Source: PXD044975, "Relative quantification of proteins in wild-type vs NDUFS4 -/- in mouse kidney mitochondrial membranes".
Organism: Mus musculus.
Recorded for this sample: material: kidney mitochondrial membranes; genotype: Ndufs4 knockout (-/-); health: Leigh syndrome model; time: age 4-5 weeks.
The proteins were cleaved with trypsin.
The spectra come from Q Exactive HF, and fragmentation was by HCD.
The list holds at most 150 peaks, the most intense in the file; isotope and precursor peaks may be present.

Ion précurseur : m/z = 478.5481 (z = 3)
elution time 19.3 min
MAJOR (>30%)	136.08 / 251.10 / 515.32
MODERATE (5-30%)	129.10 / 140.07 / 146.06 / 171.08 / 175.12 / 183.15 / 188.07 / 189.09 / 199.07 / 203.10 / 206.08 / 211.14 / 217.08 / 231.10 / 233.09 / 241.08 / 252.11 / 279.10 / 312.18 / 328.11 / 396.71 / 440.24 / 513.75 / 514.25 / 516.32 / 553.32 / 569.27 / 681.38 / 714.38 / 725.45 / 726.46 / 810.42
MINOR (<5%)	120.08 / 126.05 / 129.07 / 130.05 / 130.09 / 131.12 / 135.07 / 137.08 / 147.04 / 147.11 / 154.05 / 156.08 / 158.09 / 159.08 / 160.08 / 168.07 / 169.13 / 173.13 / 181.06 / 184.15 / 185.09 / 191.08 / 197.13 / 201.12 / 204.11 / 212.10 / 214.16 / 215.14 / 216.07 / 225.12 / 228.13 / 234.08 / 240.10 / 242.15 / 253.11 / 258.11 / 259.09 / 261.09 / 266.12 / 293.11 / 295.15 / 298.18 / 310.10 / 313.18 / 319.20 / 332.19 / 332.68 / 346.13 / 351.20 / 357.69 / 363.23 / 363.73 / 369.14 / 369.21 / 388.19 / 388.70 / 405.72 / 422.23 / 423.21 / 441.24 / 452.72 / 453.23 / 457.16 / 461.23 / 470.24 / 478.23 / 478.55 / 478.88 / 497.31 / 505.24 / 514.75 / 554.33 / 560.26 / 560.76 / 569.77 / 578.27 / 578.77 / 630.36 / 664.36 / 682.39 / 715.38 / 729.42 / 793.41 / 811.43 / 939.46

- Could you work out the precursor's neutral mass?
  That works out to 1432.622 Da: (m/z − 1.00728) × 3.

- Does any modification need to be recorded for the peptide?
  No, none to report.

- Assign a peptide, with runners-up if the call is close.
  1. DYESEEQLQHR (confident)

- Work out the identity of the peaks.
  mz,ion
136.08,imm. Y
137.08,imm. Y isotope
158.09,y1-NH3
175.12,y1
189.09,int ES-CO
199.07,int ES-H2O
214.16,int QL-CO
217.08,int ES
231.10,int EE-CO
240.10,int EQ-H2O
241.08,int EE-H2O
242.15,int QL
251.10,a2
252.11,a2 isotope
258.11,int EQ
259.09,int EE
261.09,b2-H2O
266.12,int QH
279.10,b2
293.11,int YE
295.15,y2-NH3
312.18,y2
313.18,y2 isotope
328.11,int ESE-H2O
332.68,y5-NH3²⁺
346.13,int ESE
396.71,y6-H2O²⁺
405.72,y6²⁺
422.23,y3-H2O
423.21,y3-NH3
440.24,y3
441.24,y3 isotope
461.23,y7-H2O²⁺
470.24,y7²⁺
478.55,precursor³⁺
478.88,precursor³⁺ isotope
505.24,y8-NH3²⁺
513.75,y8²⁺
514.25,y8²⁺ isotope
514.75,y8²⁺ 2nd isotope
553.32,y4
554.33,y4 isotope
569.27,y9-H2O²⁺
569.77,y9-H2O²⁺ isotope
578.27,y9²⁺
578.77,y9²⁺ isotope
664.36,y5-NH3
681.38,y5
682.39,y5 isotope
810.42,y6
811.43,y6 isotope
939.46,y7

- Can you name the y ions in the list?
  y1, y2, y3, y4, y5, y6, y7, y8 and y9.